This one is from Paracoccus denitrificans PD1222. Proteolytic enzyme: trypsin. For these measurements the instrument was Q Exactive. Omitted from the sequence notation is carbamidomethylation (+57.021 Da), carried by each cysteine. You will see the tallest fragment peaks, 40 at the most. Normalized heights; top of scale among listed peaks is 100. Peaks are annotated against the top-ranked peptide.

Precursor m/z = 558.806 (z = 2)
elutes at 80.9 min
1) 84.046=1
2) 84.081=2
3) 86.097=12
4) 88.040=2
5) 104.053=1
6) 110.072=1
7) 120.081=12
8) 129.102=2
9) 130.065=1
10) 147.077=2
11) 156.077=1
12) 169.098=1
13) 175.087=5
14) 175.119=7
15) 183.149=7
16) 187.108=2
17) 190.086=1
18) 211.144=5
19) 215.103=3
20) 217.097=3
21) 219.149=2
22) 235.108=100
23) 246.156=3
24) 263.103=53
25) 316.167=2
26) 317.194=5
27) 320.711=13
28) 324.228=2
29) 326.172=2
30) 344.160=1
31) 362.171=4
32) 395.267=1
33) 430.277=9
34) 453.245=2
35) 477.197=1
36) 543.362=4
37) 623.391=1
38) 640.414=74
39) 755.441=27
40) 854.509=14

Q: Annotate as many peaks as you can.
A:
  235.108 a2
  640.414 y6
  263.103 b2
  755.441 y7
  854.509 y8
  320.711 y6^2
  120.081 F immonium
  86.097 L/I immonium
  430.277 y4
  183.149 PI-28 internal
  175.119 y1
  317.194 y3
  211.144 PI internal
  543.362 y5
  362.171 b3
  215.103 VD internal
  246.156 y2
  88.040 a1
  324.228 PIL internal
  187.108 VD-28 internal
  326.172 DPI internal
  623.391 y6-17
  395.267 PILA internal
  477.197 b4
  344.160 b3-18

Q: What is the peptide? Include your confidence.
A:
1) DFVDPILAAR (99%)

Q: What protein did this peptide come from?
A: Outer membrane protein beta-barrel domain-containing protein (Pden_3587, A1B811), residues 155 to 164.